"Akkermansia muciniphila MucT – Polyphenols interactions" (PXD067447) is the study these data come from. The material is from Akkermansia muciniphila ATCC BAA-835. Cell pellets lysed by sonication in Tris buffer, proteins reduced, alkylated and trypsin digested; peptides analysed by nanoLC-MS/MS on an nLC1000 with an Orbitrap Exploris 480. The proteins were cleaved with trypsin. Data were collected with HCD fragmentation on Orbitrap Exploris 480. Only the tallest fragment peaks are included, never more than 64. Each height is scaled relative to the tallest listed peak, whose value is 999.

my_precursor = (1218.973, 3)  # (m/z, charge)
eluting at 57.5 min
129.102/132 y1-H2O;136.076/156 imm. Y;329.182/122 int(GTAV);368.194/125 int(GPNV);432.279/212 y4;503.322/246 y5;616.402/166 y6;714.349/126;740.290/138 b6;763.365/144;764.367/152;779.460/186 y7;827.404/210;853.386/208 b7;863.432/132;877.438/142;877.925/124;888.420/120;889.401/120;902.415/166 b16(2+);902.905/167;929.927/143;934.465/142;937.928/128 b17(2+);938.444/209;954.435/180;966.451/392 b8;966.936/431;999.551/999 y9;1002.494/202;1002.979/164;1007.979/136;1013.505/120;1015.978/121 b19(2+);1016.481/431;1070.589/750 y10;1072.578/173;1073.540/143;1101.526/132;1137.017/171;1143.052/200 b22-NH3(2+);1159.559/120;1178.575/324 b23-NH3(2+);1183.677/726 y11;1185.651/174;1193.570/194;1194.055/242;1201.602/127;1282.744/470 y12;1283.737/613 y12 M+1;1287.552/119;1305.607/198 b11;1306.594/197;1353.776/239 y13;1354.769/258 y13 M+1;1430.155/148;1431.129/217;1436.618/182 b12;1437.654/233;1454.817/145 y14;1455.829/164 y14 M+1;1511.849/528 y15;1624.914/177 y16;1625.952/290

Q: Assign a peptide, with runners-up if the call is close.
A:
- YDPSNYLLMHAMGPNVAGVIGTAVIAGYYIATLAK, probability 90%

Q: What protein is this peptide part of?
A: Sodium ion-translocating decarboxylase, beta subunit (Amuc_0204, B2UM99), residues 520 to 554.

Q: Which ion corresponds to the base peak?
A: m/z 999.551 is identified as y9, representing the last 9 residues (GYYIATLAK), charge 1+.

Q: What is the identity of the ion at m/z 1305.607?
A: m/z 1305.607 = b11; the first 11 residues (YDPSNYLLMHA), charge 1+.

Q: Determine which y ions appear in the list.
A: y4, y5, y6, y7, y9, y10, y11, y12, y13, y14, y15 and y16.